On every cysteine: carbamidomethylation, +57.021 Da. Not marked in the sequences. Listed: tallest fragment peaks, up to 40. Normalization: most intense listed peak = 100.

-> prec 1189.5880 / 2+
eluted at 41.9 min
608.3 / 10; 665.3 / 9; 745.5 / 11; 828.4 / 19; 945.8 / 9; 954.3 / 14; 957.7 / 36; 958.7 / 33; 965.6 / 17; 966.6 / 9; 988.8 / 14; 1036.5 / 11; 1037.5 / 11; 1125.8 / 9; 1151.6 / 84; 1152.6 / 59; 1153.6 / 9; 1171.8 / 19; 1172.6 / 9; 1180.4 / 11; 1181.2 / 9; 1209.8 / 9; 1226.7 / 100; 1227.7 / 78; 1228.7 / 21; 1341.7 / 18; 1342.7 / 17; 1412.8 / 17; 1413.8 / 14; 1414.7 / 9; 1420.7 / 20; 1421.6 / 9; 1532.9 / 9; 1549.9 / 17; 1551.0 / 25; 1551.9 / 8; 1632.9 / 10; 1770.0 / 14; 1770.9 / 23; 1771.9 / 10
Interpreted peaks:
608.3 → b6
665.3 → b7
745.5 → y6
828.4 → b8
954.3 → y17^2
957.7 → y8
965.6 → b9
966.6 → b9 13C
1036.5 → b10
1151.6 → b11
1152.6 → b11 13C
1180.4 → parent-18^2
1209.8 → y11-17
1226.7 → y11
1227.7 → y11 13C
1341.7 → y12
1342.7 → y12 13C
1412.8 → y13
1413.8 → y13 13C
1420.7 → b14
1421.6 → b14 13C
1532.9 → y14-17
1549.9 → y14
1632.9 → b16
1770.0 → y16
Match: AALSQHGYHADGPDLVCTLPVR with an M+1 precursor
Confidence in the match: high
Modified residues: only the fixed ones | Formula: C103H161N31O32S | Theoretical neutral mass: 2376.1645 Da | Matched intensity: 74% | Taxon: Cutibacterium granulosum | Neutral mass: 2377.161 Da (M+1 peak)

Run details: Organism(s): Cutibacterium granulosum DSM 20700. Protease used: trypsin. Instrument: Orbitrap Fusion Lumos; fragmentation: CID. Fragment m/z values are accurate only to about 0.5.